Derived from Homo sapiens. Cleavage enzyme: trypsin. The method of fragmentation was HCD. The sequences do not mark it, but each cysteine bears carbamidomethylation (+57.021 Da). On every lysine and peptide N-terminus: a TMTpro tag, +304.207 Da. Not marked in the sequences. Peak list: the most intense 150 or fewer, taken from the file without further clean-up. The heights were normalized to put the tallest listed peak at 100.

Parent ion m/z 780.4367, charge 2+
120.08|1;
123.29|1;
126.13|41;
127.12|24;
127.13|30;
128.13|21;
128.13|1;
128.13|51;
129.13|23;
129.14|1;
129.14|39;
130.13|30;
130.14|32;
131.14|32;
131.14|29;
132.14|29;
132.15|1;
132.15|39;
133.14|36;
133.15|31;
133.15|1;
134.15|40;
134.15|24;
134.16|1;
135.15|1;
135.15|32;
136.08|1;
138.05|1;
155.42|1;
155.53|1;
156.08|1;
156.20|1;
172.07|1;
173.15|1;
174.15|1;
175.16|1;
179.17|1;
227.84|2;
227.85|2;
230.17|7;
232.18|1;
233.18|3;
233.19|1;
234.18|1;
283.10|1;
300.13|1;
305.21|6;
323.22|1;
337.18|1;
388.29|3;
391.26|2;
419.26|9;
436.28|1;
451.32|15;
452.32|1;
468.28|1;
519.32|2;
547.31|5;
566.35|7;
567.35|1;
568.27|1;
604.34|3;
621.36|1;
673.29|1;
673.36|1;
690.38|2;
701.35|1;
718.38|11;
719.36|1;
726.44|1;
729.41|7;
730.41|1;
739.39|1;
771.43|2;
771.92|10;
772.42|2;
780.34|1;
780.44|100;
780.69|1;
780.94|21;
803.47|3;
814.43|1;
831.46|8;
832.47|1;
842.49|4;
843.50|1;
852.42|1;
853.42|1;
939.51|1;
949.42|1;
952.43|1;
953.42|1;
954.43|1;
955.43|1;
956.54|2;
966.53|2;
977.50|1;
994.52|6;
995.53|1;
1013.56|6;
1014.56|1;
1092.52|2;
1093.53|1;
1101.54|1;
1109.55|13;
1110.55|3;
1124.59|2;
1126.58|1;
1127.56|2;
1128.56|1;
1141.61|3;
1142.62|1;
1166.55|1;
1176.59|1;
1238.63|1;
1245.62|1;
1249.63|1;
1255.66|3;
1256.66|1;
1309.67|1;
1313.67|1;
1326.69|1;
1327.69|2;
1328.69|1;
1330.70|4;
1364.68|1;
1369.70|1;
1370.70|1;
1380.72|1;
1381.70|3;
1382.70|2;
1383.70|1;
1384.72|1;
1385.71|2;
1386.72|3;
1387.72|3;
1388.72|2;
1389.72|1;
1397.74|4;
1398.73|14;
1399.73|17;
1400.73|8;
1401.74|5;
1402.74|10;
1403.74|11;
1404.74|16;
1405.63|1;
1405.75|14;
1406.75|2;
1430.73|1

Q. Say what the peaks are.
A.
| m/z | ion |
|---|---|
| 451.32 | y1 |
| 566.35 | y2 |
| 729.41 | y3 |
| 842.49 | y4 |
| 956.54 | y5 |
| 1013.56 | y6 |
| 1141.61 | y7 |
| 419.26 | b1 |
| 547.31 | b2 |
| 604.34 | b3 |
| 718.38 | b4 |
| 831.46 | b5 |
| 994.52 | b6 |
| 1109.55 | b7 |
| 939.51 | y5-NH3 |
| 1124.59 | y7-NH3 |
| 701.35 | b4-NH3 |
| 814.43 | b5-NH3 |
| 977.50 | b6-NH3 |
| 1092.52 | b7-NH3 |
| 391.26 | a1 |
| 519.32 | a2 |
| 690.38 | a4 |
| 803.47 | a5 |
| 966.53 | a6 |
| 771.43 | precursor-H2O^2 |
| 771.92 | precursor-NH3^2 |
| 780.44 | precursor^2 |
| 172.07 | internal GN |
| 300.13 | internal QGN |
| 136.08 | Imm-Y |
| 305.21 | intact tag |
| 126.13 | tag reporter |
| 127.12 | tag reporter |
| 127.13 | tag reporter |
| 128.13 | tag reporter |
| 128.13 | tag reporter |
| 128.13 | tag reporter |
| 129.13 | tag reporter |
| 129.14 | tag reporter |
| 129.14 | tag reporter |
| 130.13 | tag reporter |
| 130.14 | tag reporter |
| 131.14 | tag reporter |
| 131.14 | tag reporter |
| 132.14 | tag reporter |
| 132.15 | tag reporter |
| 132.15 | tag reporter |
| 133.14 | tag reporter |
| 133.15 | tag reporter |
| 133.15 | tag reporter |
| 134.15 | tag reporter |
| 134.15 | tag reporter |
| 134.16 | tag reporter |
| 135.15 | tag reporter |
| 135.15 | tag reporter |
| 452.32 | y1 isotope |
| 567.35 | y2 isotope |
| 730.41 | y3 isotope |
| 772.42 | precursor-NH3^2 isotope |
| 780.94 | precursor^2 isotope |
| 832.47 | b5 isotope |
| 843.50 | y4 isotope |
| 995.53 | b6 isotope |
| 1014.56 | y6 isotope |
| 1093.53 | b7-NH3 isotope |
| 1110.55 | b7 isotope |
| 1142.62 | y7 isotope |

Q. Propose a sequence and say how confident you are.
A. NQGNLYDK
Match confidence: confident, 99%

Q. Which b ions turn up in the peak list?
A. b1, b2, b3, b4, b5, b6 and b7.

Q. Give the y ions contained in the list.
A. y1, y2, y3, y4, y5, y6 and y7.

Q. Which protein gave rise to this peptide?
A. Dolichyl-diphosphooligosaccharide--protein glycosyltransferase subunit STT3B (STT3B, Q8TCJ2), residues 506 to 513.

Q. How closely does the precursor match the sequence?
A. A theoretical m/z of 780.4373 puts the error at -0.8 ppm.